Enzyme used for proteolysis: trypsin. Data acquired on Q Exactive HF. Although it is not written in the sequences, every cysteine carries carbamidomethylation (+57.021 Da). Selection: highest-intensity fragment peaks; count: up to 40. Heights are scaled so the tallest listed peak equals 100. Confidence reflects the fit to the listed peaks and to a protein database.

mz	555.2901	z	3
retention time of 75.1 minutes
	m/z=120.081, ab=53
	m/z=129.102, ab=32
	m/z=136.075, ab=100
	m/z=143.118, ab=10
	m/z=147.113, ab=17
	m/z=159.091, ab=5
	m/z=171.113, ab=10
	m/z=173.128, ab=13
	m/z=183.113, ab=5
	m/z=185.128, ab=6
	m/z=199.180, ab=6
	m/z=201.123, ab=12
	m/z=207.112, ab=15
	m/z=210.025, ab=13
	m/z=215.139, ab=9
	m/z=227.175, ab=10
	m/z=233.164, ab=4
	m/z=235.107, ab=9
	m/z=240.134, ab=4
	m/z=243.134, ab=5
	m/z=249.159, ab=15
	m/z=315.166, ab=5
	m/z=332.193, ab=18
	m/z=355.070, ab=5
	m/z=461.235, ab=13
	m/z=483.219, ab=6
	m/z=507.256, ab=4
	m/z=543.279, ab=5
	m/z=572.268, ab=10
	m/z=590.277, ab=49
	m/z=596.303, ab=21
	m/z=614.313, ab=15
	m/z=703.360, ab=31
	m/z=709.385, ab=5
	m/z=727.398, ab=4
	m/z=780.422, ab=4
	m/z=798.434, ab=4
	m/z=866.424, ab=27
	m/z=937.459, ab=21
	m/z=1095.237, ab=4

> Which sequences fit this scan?
IGTVGDAIAYIEENAK [99%]

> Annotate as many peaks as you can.
m/z 129.102: y1-H2O
m/z 136.075: Imm-Y
m/z 143.118: a2
m/z 147.113: y1
m/z 171.113: b2
m/z 185.128: int(AI)
m/z 201.123: y2-NH3
m/z 207.112: int(AY-CO)
m/z 215.139: int(IE-CO)
m/z 235.107: int(AY)
m/z 243.134: int(IE)
m/z 315.166: y3-NH3
m/z 332.193: y3
m/z 461.235: y4
m/z 543.279: b6
m/z 572.268: y5-H2O
m/z 590.277: y5
m/z 596.303: b7-H2O
m/z 614.313: b7
m/z 703.360: y6
m/z 709.385: b8-H2O
m/z 727.398: b8
m/z 780.422: b9-H2O
m/z 798.434: b9
m/z 866.424: y7
m/z 937.459: y8

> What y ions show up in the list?
y1, y3, y4, y5, y6, y7 and y8.

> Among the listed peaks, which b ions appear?
b2, b6, b7, b8 and b9.

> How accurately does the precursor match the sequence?
Error in ppm: +1.2 (calculated m/z 555.2894).

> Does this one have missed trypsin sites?
No, none.